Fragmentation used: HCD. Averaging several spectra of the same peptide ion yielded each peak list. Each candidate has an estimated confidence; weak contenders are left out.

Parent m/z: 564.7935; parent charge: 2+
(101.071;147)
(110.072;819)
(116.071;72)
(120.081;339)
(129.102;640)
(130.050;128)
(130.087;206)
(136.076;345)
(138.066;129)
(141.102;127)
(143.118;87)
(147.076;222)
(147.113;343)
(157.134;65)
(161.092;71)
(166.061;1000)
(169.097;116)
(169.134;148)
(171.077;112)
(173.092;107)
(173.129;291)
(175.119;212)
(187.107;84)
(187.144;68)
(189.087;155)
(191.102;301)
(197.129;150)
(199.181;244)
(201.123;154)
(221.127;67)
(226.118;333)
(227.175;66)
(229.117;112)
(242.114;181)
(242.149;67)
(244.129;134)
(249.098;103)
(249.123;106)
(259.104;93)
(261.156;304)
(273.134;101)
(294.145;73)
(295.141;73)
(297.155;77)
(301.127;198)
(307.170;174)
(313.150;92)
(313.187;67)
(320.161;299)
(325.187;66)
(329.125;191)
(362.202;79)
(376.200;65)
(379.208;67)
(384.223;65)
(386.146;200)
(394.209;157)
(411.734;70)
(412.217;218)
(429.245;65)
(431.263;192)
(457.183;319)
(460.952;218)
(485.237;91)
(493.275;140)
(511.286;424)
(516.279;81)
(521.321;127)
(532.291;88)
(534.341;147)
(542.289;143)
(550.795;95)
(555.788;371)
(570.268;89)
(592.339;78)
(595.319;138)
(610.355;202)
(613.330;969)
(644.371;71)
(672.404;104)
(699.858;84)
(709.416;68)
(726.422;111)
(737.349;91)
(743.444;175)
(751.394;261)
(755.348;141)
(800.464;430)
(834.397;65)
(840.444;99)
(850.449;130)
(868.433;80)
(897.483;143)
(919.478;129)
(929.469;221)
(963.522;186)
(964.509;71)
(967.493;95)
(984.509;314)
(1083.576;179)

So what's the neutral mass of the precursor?
Multiplying (m/z − 1.00728) by 2 gives a neutral mass of 1127.572 Da.

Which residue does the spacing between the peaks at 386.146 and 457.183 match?
Gap: 71.037 | Match: alanine (A) | Residue mass: 71.037

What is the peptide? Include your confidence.
(fo)-HYGALQGLNK
P(correct): 99%
Lower-ranked matches: -

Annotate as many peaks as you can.
166.061 = b(1); 110.072 = immonium H; 129.102 = y(1)-H2O; 800.464 = y(8); 555.788 = precursor-H2O^2; 136.076 = immonium Y; 147.113 = y(1); 457.183 = b(4); 261.156 = y(2); 130.087 = y(1)-NH3; 386.146 = b(3); 301.127 = a(2); 431.263 = y(4); 329.125 = b(2); 963.522 = y(9); 743.444 = y(7); 101.071 = immonium Q; 542.289 = y(5)-NH3; 755.348 = b(7); 244.129 = y(2)-NH3; 138.066 = a(1); 672.404 = y(6); 840.444 = a(8); 570.268 = b(5); 868.433 = b(8); 964.509 = y(9)+i; 313.187 = int(ALQ); 242.149 = int(GAL)

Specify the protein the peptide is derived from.
2,3-bisphosphoglycerate-dependent phosphoglycerate mutase (gpmA, P62707), residues 91 to 100.

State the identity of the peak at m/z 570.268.
The peak at m/z 570.268 comes from b(5), that is, the first 5 residues (HYGAL), charge 1+.